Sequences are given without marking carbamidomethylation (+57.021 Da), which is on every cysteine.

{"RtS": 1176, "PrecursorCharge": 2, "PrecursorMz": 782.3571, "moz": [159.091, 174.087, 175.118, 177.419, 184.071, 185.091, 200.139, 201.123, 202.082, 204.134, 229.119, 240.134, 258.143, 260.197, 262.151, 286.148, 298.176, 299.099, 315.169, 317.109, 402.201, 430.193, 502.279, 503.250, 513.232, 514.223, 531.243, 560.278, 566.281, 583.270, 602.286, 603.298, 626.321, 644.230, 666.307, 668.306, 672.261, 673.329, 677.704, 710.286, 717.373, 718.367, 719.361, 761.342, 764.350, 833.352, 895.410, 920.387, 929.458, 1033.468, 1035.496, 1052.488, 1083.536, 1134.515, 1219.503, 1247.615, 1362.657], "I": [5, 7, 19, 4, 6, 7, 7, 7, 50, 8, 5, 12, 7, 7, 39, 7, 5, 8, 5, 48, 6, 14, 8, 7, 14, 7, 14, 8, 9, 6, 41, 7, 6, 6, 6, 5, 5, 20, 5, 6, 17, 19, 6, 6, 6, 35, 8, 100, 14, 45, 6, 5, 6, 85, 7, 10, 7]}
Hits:
  NSDITLSCAPAGDSR (prob. 99%)
Modified residues: only the fixed ones | Chemical formula: C61H102N20O26S | Precursor error: +0.1 ppm | Intensity explained: 71% | Bonds covered: 10 of 14 | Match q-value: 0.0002 | Source protein: Glucose-1-phosphate adenylyltransferase (LOC107762694, A0A1S3X9E2) | Precursor neutral mass: 1562.700 Da
Peak labels: 174.09 a2, 175.12 y1, 184.07 b2-H2O, 201.12 int(LS), 202.08 b2, 229.12 int(DI), 240.13 int(APA), 262.15 y2, 299.10 b3-H2O, 317.11 b3, 430.19 b4, 513.23 b5-H2O, 514.22 b5-NH3, 531.24 b5, 602.29 y6, 626.32 b6-H2O, 673.33 y7, 833.35 y8, 920.39 y9, 1033.47 y10, 1134.52 y11, 1247.62 y12, 1362.66 y13

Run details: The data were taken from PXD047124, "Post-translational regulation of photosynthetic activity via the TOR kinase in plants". The sample originates from Nicotiana benthamiana. Digestion was done with trypsin. Mass spectrometer Q Exactive, fragmentation HCD.